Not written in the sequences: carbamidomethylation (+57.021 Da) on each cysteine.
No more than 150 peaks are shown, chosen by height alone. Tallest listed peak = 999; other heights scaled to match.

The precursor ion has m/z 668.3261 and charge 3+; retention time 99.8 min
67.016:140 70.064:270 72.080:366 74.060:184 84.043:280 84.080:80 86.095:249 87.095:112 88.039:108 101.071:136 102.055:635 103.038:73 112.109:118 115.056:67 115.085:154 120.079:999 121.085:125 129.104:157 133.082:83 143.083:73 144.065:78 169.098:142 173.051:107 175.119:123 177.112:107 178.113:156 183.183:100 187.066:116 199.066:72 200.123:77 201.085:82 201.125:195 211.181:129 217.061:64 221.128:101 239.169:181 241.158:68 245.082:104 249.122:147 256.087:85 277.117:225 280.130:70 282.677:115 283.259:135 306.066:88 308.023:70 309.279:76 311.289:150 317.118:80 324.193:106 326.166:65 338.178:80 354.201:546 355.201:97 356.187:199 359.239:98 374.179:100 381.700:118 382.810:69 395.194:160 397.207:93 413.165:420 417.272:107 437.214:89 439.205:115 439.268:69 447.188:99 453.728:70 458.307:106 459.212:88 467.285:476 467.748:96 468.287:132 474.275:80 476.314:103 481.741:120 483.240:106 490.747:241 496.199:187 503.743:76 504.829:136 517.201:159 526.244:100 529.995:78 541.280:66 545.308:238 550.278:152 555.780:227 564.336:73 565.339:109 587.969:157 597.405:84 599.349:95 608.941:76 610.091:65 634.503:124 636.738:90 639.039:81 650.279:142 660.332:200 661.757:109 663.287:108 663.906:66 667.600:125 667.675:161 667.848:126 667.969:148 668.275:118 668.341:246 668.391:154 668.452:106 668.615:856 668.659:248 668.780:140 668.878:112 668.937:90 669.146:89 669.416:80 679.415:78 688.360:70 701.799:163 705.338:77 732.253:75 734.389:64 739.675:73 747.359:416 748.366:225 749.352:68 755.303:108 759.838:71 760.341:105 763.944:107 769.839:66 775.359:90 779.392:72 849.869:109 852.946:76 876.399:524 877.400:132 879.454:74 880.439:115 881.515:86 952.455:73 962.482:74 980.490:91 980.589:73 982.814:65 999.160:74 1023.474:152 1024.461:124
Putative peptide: [Delta:H(2)C(2)]-VLDLPAEDTFESDADALR (confidence 0.85)
Intensity explained: 37%
Backbone bonds with an ion: 12 of 17
Source protein: Large ribosomal subunit protein uL3 (rplC, I3R7Q9)
Protein positions: 113-130
Neutral mass: 2001.956 Da
Order not fixed by the main ion series: V1-D3, A6-D8, A16-L17
Fragment assignments: imm. P (70.064), imm. V (72.080), imm. T (74.060), imm. E-H2O (84.043), imm. L/I (86.095), imm. D (88.039), imm. E (102.055), imm. F (120.079), imm. F M+1 (121.085), y1 (175.119), a2 (211.181), b3 (354.201), b3 M+1 (355.201), y3 (359.239), y7^2 (374.179), int(DLPA) (397.207), int(PAED) (413.165), b4 (467.285), b4 M+1 (468.287), y4 (474.275), y5 (545.308), b5 (564.336), y6 (660.332), y7 (747.359), y7 M+1 (748.366), y14-H2O^2 (759.838), y14-NH3^2 (760.341), y8 (876.399), y8 M+1 (877.400), b8 (879.454), b9-H2O (962.482), b9 (980.490), y9 (1023.474)

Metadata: Organism: Haloferax mediterranei ATCC 33500. Recorded for this sample: strain: R-4 (ATCC 33500); material: membrane fraction (detergent micelles); genotype: wild type; treatment: anaerobic with 50 mM nitrate (denitrifying); time: 6 days anaerobic incubation; medium: 20% salt water with 0.5% yeast extract; extract: Triton X-100 solubilised membrane proteins; method: reversed-phase peptide LC, positive ESI QTOF, Auto MS/MS. The digesting enzyme was trypsin. The data were collected using CID fragmentation.